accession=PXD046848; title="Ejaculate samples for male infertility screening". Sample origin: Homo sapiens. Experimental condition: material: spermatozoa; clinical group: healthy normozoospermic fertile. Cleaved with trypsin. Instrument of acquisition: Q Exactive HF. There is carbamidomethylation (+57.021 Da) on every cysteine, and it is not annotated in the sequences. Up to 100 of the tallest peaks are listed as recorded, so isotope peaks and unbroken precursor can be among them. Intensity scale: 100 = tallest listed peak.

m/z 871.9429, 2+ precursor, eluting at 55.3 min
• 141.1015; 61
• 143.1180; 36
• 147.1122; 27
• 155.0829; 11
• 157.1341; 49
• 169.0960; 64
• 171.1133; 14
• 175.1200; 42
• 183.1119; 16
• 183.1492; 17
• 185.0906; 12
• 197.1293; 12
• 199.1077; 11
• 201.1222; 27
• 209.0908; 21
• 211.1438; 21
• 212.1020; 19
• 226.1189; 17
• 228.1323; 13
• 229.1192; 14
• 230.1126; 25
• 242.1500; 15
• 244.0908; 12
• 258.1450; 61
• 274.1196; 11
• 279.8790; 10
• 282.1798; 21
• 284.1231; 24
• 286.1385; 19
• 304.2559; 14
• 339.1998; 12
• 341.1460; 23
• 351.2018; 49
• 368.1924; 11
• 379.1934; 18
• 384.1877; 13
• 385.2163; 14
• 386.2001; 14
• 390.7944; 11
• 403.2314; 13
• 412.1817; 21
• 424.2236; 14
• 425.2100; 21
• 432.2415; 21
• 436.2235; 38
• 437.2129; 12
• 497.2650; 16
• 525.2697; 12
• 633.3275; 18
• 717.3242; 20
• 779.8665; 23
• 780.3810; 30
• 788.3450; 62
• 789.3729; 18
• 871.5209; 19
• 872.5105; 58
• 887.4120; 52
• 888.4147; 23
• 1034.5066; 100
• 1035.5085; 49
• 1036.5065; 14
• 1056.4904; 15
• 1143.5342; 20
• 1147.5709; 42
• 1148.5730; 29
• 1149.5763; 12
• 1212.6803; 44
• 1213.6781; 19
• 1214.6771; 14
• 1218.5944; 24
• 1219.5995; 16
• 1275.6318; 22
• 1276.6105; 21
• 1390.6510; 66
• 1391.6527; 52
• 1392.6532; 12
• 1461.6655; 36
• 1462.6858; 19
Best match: AIPAN[+0.9840]GALFVAYEYSR
Estimated confidence: 95%
Modified residues: deamidation on N5; Calculated monoisotopic mass: 1741.8675 Da; Precursor mass error: +2.1 ppm; Protein's organism: Homo sapiens; Measured neutral mass: 1741.871 Da; Order not fixed by the main ion series: A1-I2, Y12-E13, Y14-S15
Assignments: 1034.5066 = y8; 1390.6510 = y12; 788.3450 = y6; 1391.6527 = y12 isotope; 887.4120 = y7; 1035.5085 = y8 isotope; 157.1341 = a2; 175.1200 = y1; 1147.5709 = y9; 1461.6655 = y13; 1148.5730 = y9 isotope; 284.1231 = PAN[+0.9840] internal; 1218.5944 = y10; 779.8665 = y14++; 888.4147 = y7 isotope; 341.1460 = PAN[+0.9840]G internal; 1275.6318 = y11; 425.2100 = y3; 412.1817 = PAN[+0.9840]GA internal; 282.1798 = b3; 717.3242 = y5; 1219.5995 = y10 isotope; 497.2650 = a6; 242.1500 = GAL internal; 1036.5065 = y8 2nd isotope; 525.2697 = b6; 1392.6532 = y12 2nd isotope; 1149.5763 = y9 2nd isotope; 244.0908 = AN[+0.9840]G internal